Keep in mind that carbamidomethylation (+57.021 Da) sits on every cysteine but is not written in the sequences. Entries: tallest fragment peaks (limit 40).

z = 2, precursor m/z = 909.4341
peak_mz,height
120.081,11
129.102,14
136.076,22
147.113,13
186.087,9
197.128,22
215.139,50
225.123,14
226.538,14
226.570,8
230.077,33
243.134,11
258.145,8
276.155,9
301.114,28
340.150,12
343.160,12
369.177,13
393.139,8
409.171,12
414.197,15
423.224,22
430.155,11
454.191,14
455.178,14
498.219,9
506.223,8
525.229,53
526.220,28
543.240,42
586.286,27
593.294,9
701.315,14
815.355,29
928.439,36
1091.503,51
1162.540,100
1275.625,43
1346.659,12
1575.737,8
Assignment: EIDNAIAYLNDYFEK
Confidence: 99%
Competing matches: none found
Modified residues: none | Theoretical neutral mass: 1816.8519 Da | Bonds covered: 12 of 14 | Species: Fervidobacterium pennivorans | Stretches of unproven order: E1-I2, D3-N4
Explained peaks:
m/z 120.081: immonium F
m/z 129.102: y1-18
m/z 136.076: immonium Y
m/z 147.113: y1
m/z 186.087: internal NA
m/z 215.139: a2
m/z 225.123: b2-18
m/z 230.077: internal DN
m/z 243.134: b2
m/z 258.145: y2-18
m/z 276.155: y2
m/z 301.114: internal DNA
m/z 340.150: b3-18
m/z 343.160: internal IDN
m/z 393.139: internal NDY
m/z 414.197: internal IDNA
m/z 423.224: y3
m/z 454.191: b4-18
m/z 455.178: b4-17
m/z 506.223: internal YLND
m/z 525.229: b5-18
m/z 543.240: b5
m/z 586.286: y4
m/z 701.315: y5
m/z 815.355: y6
m/z 928.439: y7
m/z 1091.503: y8
m/z 1162.540: y9
m/z 1275.625: y10
m/z 1346.659: y11
m/z 1575.737: y13

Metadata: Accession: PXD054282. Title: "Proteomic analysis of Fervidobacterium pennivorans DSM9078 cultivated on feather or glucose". In terms of species, the sample is from Fervidobacterium pennivorans DSM 9078. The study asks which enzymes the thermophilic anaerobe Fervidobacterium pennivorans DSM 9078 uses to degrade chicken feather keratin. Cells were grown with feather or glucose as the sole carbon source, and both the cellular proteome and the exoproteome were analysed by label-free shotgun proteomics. Sample conditions: strain: DSM 9078; genome: CP003260. Protein digestion was performed with trypsin. Acquired on Orbitrap Exploris 480.